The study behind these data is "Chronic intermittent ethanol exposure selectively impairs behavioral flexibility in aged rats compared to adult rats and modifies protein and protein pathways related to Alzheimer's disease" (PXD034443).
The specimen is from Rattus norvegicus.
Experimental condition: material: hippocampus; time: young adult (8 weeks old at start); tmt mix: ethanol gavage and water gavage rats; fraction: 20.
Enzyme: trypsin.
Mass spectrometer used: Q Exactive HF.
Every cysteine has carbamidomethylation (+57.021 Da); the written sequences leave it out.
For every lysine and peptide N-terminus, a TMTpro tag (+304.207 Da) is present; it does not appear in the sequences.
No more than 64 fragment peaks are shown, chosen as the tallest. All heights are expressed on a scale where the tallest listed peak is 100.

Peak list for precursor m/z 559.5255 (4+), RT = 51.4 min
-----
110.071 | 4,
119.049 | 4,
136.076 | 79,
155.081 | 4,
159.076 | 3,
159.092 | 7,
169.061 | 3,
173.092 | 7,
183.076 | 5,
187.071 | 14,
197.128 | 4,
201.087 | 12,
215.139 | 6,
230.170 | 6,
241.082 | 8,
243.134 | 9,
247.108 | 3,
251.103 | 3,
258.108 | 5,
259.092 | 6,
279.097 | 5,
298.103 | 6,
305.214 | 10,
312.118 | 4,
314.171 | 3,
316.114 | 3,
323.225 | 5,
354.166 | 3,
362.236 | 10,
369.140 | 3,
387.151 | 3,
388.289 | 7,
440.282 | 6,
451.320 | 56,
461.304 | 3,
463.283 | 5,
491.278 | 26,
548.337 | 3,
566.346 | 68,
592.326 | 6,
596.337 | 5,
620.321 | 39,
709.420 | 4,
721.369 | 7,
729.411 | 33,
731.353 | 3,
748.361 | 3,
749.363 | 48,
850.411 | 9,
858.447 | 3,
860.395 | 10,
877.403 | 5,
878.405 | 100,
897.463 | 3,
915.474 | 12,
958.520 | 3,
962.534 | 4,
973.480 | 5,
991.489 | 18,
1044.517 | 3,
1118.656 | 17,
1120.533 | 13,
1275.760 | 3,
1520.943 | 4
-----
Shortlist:
  GEEEEIEAEGEYDK, 99%
Intensity explained: 86%
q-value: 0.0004
Protein: Microtubule-associated protein 2 (Map2, P15146)
Protein positions: 1241-1254
Taxon: Rattus norvegicus
Observed mass: 2234.073 Da
Order not shown by the fragments: none
Peak assignments:
mz,ion
136.08,Imm-Y
159.08,internal EG-CO
169.06,internal EG-H2O
173.09,internal EA-CO
183.08,internal EA-H2O
187.07,internal EG
201.09,internal EA
215.14,internal EI-CO
241.08,internal EE-H2O
243.13,internal EI
251.10,internal YD-CO
258.11,internal AEG
259.09,internal EE
279.10,internal YD
298.10,internal EGE-H2O
305.21,tag ion
314.17,internal IEA
316.11,internal EGE
362.24,b(1)
387.15,internal EAEG
451.32,y(1)
463.28,a(2)
491.28,b(2)
548.34,y(2)-H2O
566.35,y(2)
592.33,a(3)
620.32,b(3)
721.37,a(4)
729.41,y(3)
731.35,b(4)-H2O
749.36,b(4)
850.41,a(5)
858.45,y(4)
860.40,b(5)-H2O
878.41,b(5)
897.46,y(5)-H2O
915.47,y(5)
973.48,b(6)-H2O
991.49,b(6)
1044.52,y(6)
1120.53,b(7)